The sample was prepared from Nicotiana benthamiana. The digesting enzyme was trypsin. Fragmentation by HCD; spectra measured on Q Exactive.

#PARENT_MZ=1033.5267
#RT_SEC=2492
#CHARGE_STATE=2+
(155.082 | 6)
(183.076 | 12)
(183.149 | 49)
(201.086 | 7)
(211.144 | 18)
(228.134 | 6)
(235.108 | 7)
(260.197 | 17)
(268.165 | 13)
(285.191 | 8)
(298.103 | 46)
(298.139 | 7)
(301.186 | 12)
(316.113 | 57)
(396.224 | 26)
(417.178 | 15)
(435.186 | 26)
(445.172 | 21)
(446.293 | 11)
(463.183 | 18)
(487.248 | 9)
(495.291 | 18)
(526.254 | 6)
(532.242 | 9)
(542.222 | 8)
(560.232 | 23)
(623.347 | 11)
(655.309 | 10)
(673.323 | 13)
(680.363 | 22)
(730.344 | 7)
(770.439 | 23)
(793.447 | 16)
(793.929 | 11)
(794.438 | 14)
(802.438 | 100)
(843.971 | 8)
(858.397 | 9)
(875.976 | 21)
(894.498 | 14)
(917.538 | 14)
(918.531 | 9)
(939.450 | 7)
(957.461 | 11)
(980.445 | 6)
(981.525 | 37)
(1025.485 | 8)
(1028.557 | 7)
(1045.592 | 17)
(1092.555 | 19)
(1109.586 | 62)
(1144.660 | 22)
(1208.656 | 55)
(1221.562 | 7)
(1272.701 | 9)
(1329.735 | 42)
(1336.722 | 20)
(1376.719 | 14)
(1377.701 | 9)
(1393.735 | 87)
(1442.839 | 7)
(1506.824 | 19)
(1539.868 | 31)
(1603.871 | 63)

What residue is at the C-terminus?
Lysine, symbol K.

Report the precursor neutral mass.
Neutral mass = 2 × (m/z − 1.00728) = 2065.039 Da.

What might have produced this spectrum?
- EADFPIGQVQSTLSM[+15.9949]SVIK, firm

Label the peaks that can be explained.
802.438 y15^2
1393.735 y13
1603.871 y15
1109.586 y10
316.113 b3
1208.656 y11
183.149 internal-PI-CO
298.103 b3-H2O
1329.735 y13-CH4SO
981.525 y9
1539.868 y15-CH4SO
396.224 internal-PIGQ
435.186 a4
560.232 b5
770.439 y15-CH4SO^2
680.363 y6
1144.660 y11-CH4SO
445.172 b4-H2O
875.976 y16^2
1336.722 y12
1506.824 y14
1092.555 y10-NH3
211.144 internal-PI
495.291 internal-PIGQV
463.183 b4
260.197 y2
1045.592 y10-CH4SO
793.447 y7
894.498 y8
794.438 y15-NH3^2 isotope
1376.719 y13-NH3
268.165 internal-PIG
673.323 b6
183.076 b2-H2O
623.347 internal-PIGQVQ
957.461 b9
793.929 y15-NH3^2
446.293 y4
655.309 b6-H2O
858.397 b8
532.242 a5
843.971 y16-CH4SO^2
542.222 b5-H2O
201.086 b2
939.450 b9-H2O
730.344 b7
228.134 internal-QV